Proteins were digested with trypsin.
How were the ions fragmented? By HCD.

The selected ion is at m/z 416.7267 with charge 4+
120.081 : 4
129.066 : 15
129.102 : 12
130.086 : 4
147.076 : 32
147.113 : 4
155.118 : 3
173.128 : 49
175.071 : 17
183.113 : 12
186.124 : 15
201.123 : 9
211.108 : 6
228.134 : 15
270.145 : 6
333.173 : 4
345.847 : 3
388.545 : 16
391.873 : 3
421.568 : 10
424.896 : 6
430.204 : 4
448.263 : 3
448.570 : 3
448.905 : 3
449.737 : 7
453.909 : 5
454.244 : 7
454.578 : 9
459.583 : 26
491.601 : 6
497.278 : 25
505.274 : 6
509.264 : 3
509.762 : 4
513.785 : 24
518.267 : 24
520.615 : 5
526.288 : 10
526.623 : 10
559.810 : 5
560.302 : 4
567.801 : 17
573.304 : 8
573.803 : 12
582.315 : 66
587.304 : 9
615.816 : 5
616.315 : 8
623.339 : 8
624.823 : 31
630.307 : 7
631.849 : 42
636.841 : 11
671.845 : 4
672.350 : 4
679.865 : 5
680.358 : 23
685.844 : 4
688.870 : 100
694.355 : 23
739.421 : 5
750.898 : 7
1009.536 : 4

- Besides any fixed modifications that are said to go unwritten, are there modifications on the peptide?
  None.

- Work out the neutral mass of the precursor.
  In daltons, 1662.878, from (m/z − 1.00728) × 4.

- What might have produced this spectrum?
  #1 SSLNVHMRLHRGEK (confidence 99%)

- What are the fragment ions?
  m/z 129.10: y(1)-H2O
m/z 130.09: y(1)-NH3
m/z 147.08: a(2)
m/z 147.11: y(1)
m/z 173.13: int SL-CO
m/z 175.07: b(2)
m/z 183.11: int SL-H2O
m/z 201.12: int SL
m/z 228.13: int LN
m/z 270.15: b(3)-H2O
m/z 333.17: y(3)
m/z 388.55: y(9)^3
m/z 421.57: y(10)^3
m/z 448.26: y(7)^2
m/z 459.58: y(11)^3
m/z 497.28: y(12)^3
m/z 505.27: y(8)-NH3^2
m/z 513.79: y(8)^2
m/z 526.29: y(13)^3
m/z 526.62: y(13)^3 iso1
m/z 573.30: y(9)-H2O^2
m/z 573.80: y(9)-NH3^2
m/z 582.32: y(9)^2
m/z 623.34: y(10)-NH3^2
m/z 631.85: y(10)^2
m/z 679.87: y(11)-H2O^2
m/z 680.36: y(11)-NH3^2
m/z 688.87: y(11)^2
m/z 739.42: y(6)
m/z 1009.54: y(8)-NH3

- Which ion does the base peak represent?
  mz=688.870; ion=y(11)^2; description=the last 11 residues (NVHMRLHRGEK), charge 2+

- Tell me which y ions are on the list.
  y1, y3, y6, y7, y8, y9, y10, y11, y12 and y13.

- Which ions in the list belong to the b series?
  b2.

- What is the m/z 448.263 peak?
  The peak at m/z 448.263 is y(7)^2: the last 7 residues (RLHRGEK), charge 2+.